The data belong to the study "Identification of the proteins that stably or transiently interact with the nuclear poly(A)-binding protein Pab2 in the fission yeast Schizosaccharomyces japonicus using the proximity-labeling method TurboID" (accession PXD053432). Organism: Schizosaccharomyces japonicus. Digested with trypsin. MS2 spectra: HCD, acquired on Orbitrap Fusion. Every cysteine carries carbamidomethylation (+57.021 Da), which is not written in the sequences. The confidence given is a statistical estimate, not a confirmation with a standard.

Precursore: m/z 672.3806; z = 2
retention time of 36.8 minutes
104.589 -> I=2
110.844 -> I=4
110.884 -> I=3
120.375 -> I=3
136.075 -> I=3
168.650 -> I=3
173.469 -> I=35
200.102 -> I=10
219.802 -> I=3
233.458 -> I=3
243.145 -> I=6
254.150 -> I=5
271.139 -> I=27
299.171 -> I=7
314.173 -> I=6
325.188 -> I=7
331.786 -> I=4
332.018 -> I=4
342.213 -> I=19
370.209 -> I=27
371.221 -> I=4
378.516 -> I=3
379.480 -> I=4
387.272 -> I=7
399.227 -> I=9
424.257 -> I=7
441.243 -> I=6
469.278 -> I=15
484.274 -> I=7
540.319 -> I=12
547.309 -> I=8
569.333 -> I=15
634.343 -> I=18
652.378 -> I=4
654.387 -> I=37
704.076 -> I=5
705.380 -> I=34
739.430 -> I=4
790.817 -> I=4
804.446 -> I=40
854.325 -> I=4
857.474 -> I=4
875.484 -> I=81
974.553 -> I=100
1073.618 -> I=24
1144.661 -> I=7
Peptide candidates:
- AGAAVVAVASASELK, secure
PTMs: none
Chemical formula: C58H102N16O20
Calculated monoisotopic mass: 1342.7456 Da
Error: +0.8 ppm
Explained intensity: 68%
Bonds covered: 8 of 14
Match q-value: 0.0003
Protein: Sulfate adenylyltransferase (sua1, B6K4C0)
Position in protein: 444-458
Precursor neutral mass: 1342.747 Da
Order taken from the database: A1-A3, A11-K15
Assigned peaks: 200.102: b3; 243.145: a4; 271.139: b4; 299.171: int. GAAV; 342.213: a5; 370.209: b5; 469.278: b6; 540.319: b7; 547.309: y5; 634.343: y6; 705.380: y7; 804.446: y8; 857.474: y9-H2O; 875.484: y9; 974.553: y10; 1073.618: y11; 1144.661: y12